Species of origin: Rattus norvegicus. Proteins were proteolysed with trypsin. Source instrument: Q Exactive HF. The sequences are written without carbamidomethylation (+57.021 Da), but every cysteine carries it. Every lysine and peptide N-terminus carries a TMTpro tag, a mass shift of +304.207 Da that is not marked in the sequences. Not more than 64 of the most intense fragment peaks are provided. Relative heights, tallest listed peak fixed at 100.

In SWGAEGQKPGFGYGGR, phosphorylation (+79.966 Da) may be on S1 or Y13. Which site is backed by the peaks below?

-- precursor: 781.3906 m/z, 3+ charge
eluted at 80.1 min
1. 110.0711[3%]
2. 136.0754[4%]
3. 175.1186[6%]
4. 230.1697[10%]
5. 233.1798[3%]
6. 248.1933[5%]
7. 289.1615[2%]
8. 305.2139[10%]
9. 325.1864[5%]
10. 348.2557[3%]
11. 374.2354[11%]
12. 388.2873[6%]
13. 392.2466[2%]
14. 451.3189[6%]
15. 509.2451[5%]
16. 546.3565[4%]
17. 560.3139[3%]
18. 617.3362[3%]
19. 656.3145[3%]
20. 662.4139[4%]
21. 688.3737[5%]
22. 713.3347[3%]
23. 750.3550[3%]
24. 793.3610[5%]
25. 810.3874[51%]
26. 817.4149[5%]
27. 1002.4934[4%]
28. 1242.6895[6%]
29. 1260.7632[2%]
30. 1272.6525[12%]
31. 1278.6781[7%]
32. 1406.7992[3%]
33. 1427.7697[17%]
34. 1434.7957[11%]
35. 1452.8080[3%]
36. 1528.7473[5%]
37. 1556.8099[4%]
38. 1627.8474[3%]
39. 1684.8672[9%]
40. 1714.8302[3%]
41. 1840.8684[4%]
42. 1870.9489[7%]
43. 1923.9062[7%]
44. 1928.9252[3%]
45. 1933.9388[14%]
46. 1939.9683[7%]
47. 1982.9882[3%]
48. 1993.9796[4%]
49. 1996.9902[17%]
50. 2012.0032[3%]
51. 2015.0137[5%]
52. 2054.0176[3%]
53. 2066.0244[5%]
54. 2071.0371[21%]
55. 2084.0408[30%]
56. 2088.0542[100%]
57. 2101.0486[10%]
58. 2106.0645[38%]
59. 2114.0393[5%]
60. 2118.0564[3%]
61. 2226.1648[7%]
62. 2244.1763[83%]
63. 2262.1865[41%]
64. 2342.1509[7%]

Compatible with y11 at 1427.7697, y14 at 1684.8672 and y15 at 1870.9489: S1. Not compatible: Y13. The modification is assigned to S1: S(+79.97)WGAEGQKPGFGYGGR.

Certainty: 0.99
Ion assignments: 810.3874 y8; 1427.7697 y11; 1434.7957 b8-H3PO4; 305.2139 whole tag; 1684.8672 y14; 1870.9489 y15; 2342.1509 parent; 1242.6895 y9; 175.1186 y1; 817.4149 b5-H3PO4; 509.2451 y5; 793.3610 y8-NH3; 688.3737 b4-H3PO4; 136.0754 immonium Y; 1002.4934 b7-H3PO4; 1556.8099 y12; 560.3139 b2-H3PO4; 617.3362 b3-H3PO4; 713.3347 y7; 1627.8474 y13; 656.3145 y6; 289.1615 y3